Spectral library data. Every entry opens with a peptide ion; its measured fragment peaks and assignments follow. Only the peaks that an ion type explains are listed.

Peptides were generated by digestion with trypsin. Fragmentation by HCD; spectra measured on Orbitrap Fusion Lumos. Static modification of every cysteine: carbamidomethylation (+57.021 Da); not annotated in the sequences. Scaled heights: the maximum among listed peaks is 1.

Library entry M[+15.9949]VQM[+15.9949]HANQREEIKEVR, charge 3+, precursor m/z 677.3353
175.119,0.35 [y1] 183.113,0.08 [b2-CH4SO] 219.116,0.87 [a2] 247.111,0.19 [b2] 257.161,0.04 [y2-NH3] 274.188,1.00 [y2]
276.101,0.03 [int. QM[+15.9949]] 311.172,0.14 [b3-CH4SO] 375.171,0.16 [b3] 403.231,0.04 [y3] 458.211,0.03 [b4-CH4SO] 529.802,0.04 [y8^2]
531.324,0.05 [y4] 628.326,0.06 [y15^3] 644.411,0.10 [y5] 650.854,0.21 [y10^2] 656.004,0.57 [precursor-CH4SO^3] 671.664,0.06 [precursor-NH3^3]
686.373,0.37 [y11^2] 746.389,0.08 [y12-NH3^2] 754.902,0.60 [y12^2] 796.421,0.51 [y13-CH4SO^2] 828.421,0.19 [y13^2] 860.450,0.77 [y14-CH4SO^2]
878.911,0.04 [b14^2] 883.938,0.12 [y14-NH3^2] 892.450,0.31 [y14^2] 902.492,0.05 [y7] 909.985,0.09 [y15-CH4SO^2] 941.984,0.05 [y15^2]
ID confidence: 99%

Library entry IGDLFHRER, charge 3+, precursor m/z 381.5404
110.071,0.51 [Imm-H] 112.087,0.14 [Imm-R-NH3] 120.081,1.00 [Imm-F] 143.118,0.26 [a2] 157.109,0.07 [y1-H2O] 158.093,0.10 [y1-NH3]
171.113,0.11 [b2] 175.119,0.87 [y1] 286.140,0.16 [b3] 290.651,0.11 [y4-NH3^2] 299.165,0.08 [y4^2] 304.162,0.17 [y2]
364.185,0.09 [y5-NH3^2] 372.699,0.10 [y5^2] 420.730,0.08 [y6-NH3^2] 429.241,0.63 [y6^2] 443.236,0.14 [y3-NH3] 506.753,0.09 [y8-NH3^2]
515.265,0.54 [y8^2] 515.766,0.60 [y8^2 iso1] 528.287,0.09 [b5-H2O] 580.295,0.31 [y4-NH3] 597.321,0.07 [y4] 727.364,0.21 [y5-NH3]
ID confidence: 99%

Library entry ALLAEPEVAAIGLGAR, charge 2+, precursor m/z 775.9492
157.133,0.15 [a2] 175.118,0.05 [y1] 185.128,0.23 [b2] 199.107,0.03 [int. EP-CO] 201.086,0.05 [int. AE] 227.102,0.06 [int. EP]
256.164,0.03 [int. AAI] 298.211,0.17 [b3] 314.170,0.08 [int. LAE] 326.170,0.05 [int. PEV] 341.253,0.02 [a4] 369.248,0.06 [b4]
468.245,0.02 [int. PEVAA] 473.281,0.07 [y5] 527.304,0.05 [y11^2] 586.365,0.04 [y6] 657.401,0.05 [y7] 728.438,0.12 [y8]
827.506,0.08 [y9] 956.546,0.04 [y10] 1053.600,1.00 [y11] 1164.630,0.03 [y12-H2O] 1182.641,0.15 [y12] 1253.678,0.15 [y13]
1366.758,0.02 [y14]
ID confidence: 99%

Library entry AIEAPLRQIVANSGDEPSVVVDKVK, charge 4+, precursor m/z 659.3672
157.097,0.03 [int. PS-CO] 157.134,1.00 [a2] 173.092,0.06 [int. EA-CO] 185.092,0.05 [int. PS] 185.129,0.37 [b2] 186.087,0.04 [int. AN]
201.087,0.04 [int. EA] 202.082,0.04 [int. NS] 243.134,0.03 [int. IE] 244.129,0.04 [int. DK] 245.077,0.05 [int. DE] 246.181,0.04 [y2]
260.088,0.05 [int. SGD] 266.150,0.04 [int. PSV-H2O] 284.161,0.04 [int. PSV] 314.171,0.15 [b3] 343.198,0.04 [int. VDK] 374.131,0.04 [int. NSGD]
374.277,0.07 [y3] 383.230,0.05 [int. PSVV] 385.208,0.03 [b4] 442.266,0.04 [int. VVDK] 485.801,0.16 [y9^2] 489.303,0.10 [y4]
541.321,0.04 [y10-H2O^2] 588.372,0.13 [y5] 597.324,0.03 [int. PSVVVD] 608.388,0.04 [int. PLRQI] 679.862,0.04 [y13^2] 687.440,0.16 [y6]
707.456,0.06 [int. PLRQIV] 736.884,0.03 [y14^2] 772.403,0.04 [y15^2] 786.508,0.08 [y7] 873.540,0.12 [y8] 879.510,0.05 [b8]
970.593,0.40 [y9] 992.590,0.05 [b9] 1081.624,0.03 [y10-H2O] 1099.635,0.06 [y10] 1214.662,0.04 [y11] 1271.682,0.06 [y12]
1358.715,0.04 [y13]
ID confidence: 99%

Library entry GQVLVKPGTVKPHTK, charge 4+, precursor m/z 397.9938
147.113,0.25 [y1] 155.082,0.13 [int. PG] 158.093,0.06 [a2] 169.061,0.82 [b2-NH3] 185.165,0.92 [int. VL-CO] 186.087,1.00 [b2]
213.160,0.27 [int. VL] 226.155,0.06 [int. KP] 228.171,0.22 [int. VK] 230.150,0.07 [y2-H2O] 235.119,0.43 [int. PH] 238.119,0.06 [int. PGT-H2O]
239.114,0.05 [int. HT] 241.640,0.05 [y4^2] 248.161,0.25 [y2] 256.129,0.14 [int. PGT] 268.130,0.04 [b3-NH3] 285.156,0.10 [b3]
336.167,0.07 [int. PHT] 355.198,0.13 [int. PGTV] 367.209,0.07 [y3-H2O] 385.220,0.13 [y3] 434.256,0.07 [y8^2] 464.262,0.20 [y4-H2O]
473.777,0.19 [y9-H2O^2] 482.272,0.61 [y4] 482.782,0.47 [y9^2] 537.825,0.08 [y10-H2O^2] 546.830,0.23 [y10^2] 592.356,0.05 [y5-H2O]
610.367,0.14 [y5] 709.437,0.06 [y6] 810.484,0.04 [y7] 867.504,0.12 [y8] 946.545,0.12 [y9-H2O] 964.556,0.45 [y9]
ID confidence: 99%